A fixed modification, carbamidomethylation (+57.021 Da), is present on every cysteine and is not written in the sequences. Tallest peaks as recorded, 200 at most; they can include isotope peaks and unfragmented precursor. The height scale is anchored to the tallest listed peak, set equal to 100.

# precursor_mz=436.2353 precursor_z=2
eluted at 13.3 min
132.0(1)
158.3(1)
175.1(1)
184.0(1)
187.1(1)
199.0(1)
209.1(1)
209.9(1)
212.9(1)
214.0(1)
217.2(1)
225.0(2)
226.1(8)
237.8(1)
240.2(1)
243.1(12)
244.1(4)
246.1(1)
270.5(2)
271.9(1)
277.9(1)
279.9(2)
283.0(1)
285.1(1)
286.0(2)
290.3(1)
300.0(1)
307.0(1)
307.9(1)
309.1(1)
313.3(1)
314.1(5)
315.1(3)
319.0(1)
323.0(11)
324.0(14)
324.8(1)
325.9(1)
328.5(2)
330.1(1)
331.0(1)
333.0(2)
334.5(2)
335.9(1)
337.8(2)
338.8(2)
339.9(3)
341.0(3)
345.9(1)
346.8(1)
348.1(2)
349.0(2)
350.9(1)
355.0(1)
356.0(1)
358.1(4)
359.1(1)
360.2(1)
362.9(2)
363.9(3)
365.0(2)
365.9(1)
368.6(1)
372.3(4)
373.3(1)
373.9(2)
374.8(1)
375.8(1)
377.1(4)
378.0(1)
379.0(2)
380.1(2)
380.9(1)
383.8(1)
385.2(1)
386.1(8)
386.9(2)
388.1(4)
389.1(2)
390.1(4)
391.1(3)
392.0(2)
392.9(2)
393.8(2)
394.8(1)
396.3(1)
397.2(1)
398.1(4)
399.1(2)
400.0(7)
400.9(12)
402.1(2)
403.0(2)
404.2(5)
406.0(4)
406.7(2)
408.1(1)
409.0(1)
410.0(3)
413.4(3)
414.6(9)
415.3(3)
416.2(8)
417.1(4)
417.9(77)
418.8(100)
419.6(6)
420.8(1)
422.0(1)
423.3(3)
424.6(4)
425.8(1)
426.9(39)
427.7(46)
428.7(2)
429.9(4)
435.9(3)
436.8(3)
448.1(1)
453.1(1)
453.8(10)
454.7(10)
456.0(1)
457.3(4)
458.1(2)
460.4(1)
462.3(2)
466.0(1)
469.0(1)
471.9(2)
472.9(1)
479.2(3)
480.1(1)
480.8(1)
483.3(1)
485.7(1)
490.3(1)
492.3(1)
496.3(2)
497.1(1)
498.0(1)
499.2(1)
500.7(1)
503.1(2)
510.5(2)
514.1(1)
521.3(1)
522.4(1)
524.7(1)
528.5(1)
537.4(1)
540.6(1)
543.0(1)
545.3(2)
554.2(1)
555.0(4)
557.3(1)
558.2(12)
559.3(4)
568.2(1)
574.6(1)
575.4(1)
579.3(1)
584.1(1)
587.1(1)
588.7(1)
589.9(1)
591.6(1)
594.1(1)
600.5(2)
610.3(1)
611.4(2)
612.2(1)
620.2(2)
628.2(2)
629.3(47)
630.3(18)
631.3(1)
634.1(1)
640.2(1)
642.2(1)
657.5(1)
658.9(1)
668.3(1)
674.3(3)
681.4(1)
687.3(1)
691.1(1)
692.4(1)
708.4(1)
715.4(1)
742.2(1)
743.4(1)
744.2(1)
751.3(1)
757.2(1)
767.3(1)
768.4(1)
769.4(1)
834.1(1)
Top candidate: NQATVNPK
Confidence in the match: 0.99
Could also be: none found
PTMs: none
Molecular formula: C36H62N12O13
Calculated mass: 870.4559 Da
Precursor mass error: +0.1 ppm
Intensity explained: 23%
Cleavages seen: 4 of 7
Observed mass: 870.456 Da
Residues whose order the peaks leave open: N1-Q2, N6-K8
Fragment annotation:
y3 358.1
y4 457.3
y5 558.2
y6 629.3
b2 243.1
b3 314.1
b4 415.3
b2-H2O 225.0
b4-NH3 398.1
b2-NH3 or y2-H2O 226.1
prec-H2O++ 426.9
y3 iso1 359.1
y5 iso1 559.3
y6 iso1 630.3

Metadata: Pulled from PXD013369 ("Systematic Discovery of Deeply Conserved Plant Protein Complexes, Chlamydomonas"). The analysed material came from Chlamydomonas reinhardtii. Co-fractionation mass spectrometry (CF-MS) of Chlamydomonas reinhardtii native protein extracts, used to find conserved plant protein complexes. Whole-organism extract of strain UTEX 90 was separated by size exclusion and by ion exchange chromatography. An attempted nuclear extract of the cell-wall-less strain UTEX 2337 was separated by size exclusion. Each fraction was analysed by LC-MS/MS. Sample conditions: run type: fraction series; material: whole cells; fraction: 50. Digestion protease: trypsin. Note that fragmentation was by CID. MS2 resolution: low (0.5 m/z tolerance).